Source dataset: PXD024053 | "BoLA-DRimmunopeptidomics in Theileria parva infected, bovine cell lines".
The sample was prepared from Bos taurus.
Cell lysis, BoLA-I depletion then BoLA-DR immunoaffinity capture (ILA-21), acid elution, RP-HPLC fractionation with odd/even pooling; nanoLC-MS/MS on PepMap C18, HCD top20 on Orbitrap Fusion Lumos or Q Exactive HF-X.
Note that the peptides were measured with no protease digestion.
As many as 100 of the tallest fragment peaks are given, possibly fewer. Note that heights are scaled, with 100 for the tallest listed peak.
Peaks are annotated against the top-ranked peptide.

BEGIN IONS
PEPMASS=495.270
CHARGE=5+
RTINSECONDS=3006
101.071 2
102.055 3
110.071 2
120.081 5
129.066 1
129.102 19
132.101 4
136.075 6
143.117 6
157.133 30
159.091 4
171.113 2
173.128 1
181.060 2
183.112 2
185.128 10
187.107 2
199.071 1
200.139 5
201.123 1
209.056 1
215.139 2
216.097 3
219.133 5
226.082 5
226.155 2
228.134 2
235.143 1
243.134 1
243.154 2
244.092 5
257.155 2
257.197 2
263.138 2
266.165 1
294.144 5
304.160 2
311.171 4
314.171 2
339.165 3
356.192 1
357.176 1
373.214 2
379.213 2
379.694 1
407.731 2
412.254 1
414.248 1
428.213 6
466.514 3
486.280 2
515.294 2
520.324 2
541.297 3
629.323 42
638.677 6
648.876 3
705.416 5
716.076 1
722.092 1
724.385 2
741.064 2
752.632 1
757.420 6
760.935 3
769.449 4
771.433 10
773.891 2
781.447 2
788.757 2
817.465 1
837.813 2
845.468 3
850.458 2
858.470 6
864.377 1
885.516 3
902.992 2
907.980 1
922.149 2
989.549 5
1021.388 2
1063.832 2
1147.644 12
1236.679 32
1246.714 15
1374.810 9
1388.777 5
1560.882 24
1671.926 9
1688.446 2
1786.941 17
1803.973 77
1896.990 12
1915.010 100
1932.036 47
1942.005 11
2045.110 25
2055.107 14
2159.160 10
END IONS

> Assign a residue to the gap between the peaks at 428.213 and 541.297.
Here the gap is 113.084, a match for leucine or isoleucine (L/I) with its residue mass of 113.084.

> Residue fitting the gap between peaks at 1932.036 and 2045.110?
The residue matching the gap of 113.074 is leucine or isoleucine (L/I), residue mass 113.084.

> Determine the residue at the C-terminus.
It is glutamate (E).

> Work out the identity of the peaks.
y15-NH3: 1915.010
y14: 1803.973
y15: 1932.036
y5: 629.323
a2: 157.133
y16: 2045.110
y12: 1560.882
y14-NH3: 1786.941
y10: 1246.714
y9: 1147.644
b2: 185.128
y17: 2159.160
y13-H2O: 1671.926
y11: 1374.810
b4: 428.213
imm. Y: 136.075
y6: 757.420
int NI-CO: 200.139
int EN: 244.092
int EN-H2O: 226.082
imm. W: 159.091
int IEN-H2O: 339.165
int EN-CO: 216.097
y7: 885.516
imm. E: 102.055
y13²⁺: 845.468
b5: 541.297
int KK: 257.197
y6²⁺: 379.213
imm. Q: 101.071
b3: 314.171
int KP: 226.155
int NI: 228.134
int IE-CO: 215.139
y2: 304.160
int VY: 263.138
int IEN: 357.176
int WKV: 414.248
int VY-CO: 235.143
int NIQ: 356.192
int IE: 243.134

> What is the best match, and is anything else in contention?
AIENIQNEWKVYVKKPLDRE
Certainty: 0.99

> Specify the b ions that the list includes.
b2, b3, b4 and b5.

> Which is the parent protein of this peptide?
FAT atypical cadherin 1 (FAT1, A0A3Q1M5W5), residues 2968 to 2987.

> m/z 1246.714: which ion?
The ion observed at m/z 1246.714 is y10. It represents the last 10 residues (VYVKKPLDRE), charge 1+.